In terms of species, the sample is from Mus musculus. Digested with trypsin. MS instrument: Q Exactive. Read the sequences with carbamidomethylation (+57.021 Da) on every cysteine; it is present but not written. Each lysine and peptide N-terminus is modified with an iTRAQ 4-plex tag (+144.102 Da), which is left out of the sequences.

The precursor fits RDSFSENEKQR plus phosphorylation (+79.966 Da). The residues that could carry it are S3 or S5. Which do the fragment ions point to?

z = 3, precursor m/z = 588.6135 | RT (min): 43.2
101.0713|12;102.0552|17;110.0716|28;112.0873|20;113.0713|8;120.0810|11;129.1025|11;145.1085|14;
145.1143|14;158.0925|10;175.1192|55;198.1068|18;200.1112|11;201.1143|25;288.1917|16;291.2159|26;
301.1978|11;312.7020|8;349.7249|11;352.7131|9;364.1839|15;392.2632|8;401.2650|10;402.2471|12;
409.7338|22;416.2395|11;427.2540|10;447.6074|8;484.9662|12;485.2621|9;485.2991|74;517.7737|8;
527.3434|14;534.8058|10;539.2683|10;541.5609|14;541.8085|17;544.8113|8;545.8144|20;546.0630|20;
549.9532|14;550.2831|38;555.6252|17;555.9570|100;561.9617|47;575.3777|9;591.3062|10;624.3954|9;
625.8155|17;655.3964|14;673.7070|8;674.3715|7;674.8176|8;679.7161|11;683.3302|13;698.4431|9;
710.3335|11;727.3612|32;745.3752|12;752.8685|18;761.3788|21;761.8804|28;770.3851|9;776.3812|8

Evidence: y7^2 at 517.7737 and y8^2 at 591.3062. Fits S3. Does not fit S5. The modification is on S3: RDS[Phospho]FSENEKQR.

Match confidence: 95%
Peak identities: 101.0713 (imm(Q)); 102.0552 (imm(E)); 112.0873 (imm(R-NH3)); 120.0810 (imm(F)); 145.1085 (cleaved tag); 158.0925 (y1-NH3); 175.1192 (y1); 200.1112 (b2-NH3^2); 288.1917 (y3^2); 352.7131 (y4^2); 409.7338 (y5^2); 416.2395 (b2); 485.2621 (b3-H3PO4); 517.7737 (y7^2); 555.9570 (precursor-H3PO4^3); 575.3777 (y3); 591.3062 (y8^2); 625.8155 (y9-H3PO4^2); 683.3302 (y10-H3PO4^2)